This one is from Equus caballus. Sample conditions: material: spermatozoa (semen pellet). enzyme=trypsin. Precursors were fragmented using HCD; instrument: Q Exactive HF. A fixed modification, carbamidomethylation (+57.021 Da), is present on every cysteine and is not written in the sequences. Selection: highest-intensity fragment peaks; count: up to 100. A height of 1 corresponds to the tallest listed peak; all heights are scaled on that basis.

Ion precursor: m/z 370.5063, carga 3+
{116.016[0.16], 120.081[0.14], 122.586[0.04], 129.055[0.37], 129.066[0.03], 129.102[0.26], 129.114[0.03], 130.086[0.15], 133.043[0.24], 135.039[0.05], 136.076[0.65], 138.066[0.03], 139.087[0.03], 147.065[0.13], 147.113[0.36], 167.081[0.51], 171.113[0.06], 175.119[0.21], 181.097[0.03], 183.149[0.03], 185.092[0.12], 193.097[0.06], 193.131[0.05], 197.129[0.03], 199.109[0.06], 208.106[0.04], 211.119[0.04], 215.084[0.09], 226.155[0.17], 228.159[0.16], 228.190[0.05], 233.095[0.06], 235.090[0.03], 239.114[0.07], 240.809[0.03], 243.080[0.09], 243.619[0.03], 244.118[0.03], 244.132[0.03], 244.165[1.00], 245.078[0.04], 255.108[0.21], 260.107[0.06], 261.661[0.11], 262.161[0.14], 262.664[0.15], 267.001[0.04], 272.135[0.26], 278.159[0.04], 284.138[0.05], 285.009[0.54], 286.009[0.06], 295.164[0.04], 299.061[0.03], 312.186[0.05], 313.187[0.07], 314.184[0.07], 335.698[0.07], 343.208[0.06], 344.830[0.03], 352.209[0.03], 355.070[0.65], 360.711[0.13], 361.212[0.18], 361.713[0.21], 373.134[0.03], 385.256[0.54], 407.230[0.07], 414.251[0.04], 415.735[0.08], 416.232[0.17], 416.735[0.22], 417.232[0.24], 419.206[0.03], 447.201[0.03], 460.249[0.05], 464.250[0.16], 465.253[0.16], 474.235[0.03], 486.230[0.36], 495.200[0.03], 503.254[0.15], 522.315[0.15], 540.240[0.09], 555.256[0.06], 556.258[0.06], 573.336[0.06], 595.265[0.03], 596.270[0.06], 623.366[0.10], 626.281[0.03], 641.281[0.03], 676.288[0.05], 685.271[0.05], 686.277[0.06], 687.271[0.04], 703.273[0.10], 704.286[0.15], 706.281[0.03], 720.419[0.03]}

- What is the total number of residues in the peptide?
  A total of 9 residues.

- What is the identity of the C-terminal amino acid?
  Residue: lysine (K).

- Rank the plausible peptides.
  DRVDCGYPK
Posterior probability: 99%

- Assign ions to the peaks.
  - 122.59: y2++
- 129.10: y1-H2O
- 129.11: imm R
- 130.09: y1-NH3
- 133.04: imm C(cam)
- 136.08: imm Y
- 147.11: y1
- 226.16: y2-H2O
- 243.62: b4++
- 244.17: y2
- 255.11: b2-NH3
- 272.14: b2
- 343.21: a3
- 407.23: y3
- 464.25: y4
- 486.23: b4
- 555.26: parent++
- 685.27: b6-H2O

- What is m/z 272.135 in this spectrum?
  m/z 272.135 is labelled b2, which refers to the first 2 residues (DR), charge 1+.